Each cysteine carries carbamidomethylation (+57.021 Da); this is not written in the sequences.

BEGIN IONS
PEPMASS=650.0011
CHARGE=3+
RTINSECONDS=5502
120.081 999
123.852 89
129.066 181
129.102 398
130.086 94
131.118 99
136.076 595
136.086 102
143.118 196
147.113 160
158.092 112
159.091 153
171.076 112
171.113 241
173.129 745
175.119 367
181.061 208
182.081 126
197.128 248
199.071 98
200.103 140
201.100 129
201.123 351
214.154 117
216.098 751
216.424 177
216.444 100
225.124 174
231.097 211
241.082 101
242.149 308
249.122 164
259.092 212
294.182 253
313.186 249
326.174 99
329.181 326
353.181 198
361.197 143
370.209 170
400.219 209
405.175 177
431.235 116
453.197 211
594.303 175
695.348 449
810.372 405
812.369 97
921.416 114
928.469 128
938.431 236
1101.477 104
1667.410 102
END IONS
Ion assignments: 136.076 -> imm. Y; 158.092 -> y1-17; 175.119 -> y1; 199.071 -> b2-17; 216.098 -> b2; 313.186 -> internal-QLA; 329.181 -> b3; 370.209 -> internal-QLQ; 400.219 -> b4; 431.235 -> y3; 594.303 -> y4; 695.348 -> y5; 810.372 -> y6; 921.416 -> y7-17; 938.431 -> y7
Potential peptides: {"SQLAQLQQLQDTYQQR": "99%"}
PTMs: none | Chemical formula: C82H134N26O29 | Monoisotopic mass: 1946.9810 Da | Matched intensity: 36% | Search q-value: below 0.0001 | Protein's organism: Proteus mirabilis | Observed mass: 1946.981 Da | Residues whose order the peaks leave open: S1-Q2, Q5-L9

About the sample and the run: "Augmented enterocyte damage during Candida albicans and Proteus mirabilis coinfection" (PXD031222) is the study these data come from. Species listed for the study: Candida albicans and Proteus mirabilis HI4320. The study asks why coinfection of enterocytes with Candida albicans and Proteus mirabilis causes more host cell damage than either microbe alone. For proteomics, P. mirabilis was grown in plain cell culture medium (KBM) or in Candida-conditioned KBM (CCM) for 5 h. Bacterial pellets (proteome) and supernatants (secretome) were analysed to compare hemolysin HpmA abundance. Recorded for this sample: strain: HI4320; medium: KBM cell culture medium; treatment: none (unconditioned medium); time: 5 h. Cleavage enzyme: trypsin. MS instrument: Q Exactive HF.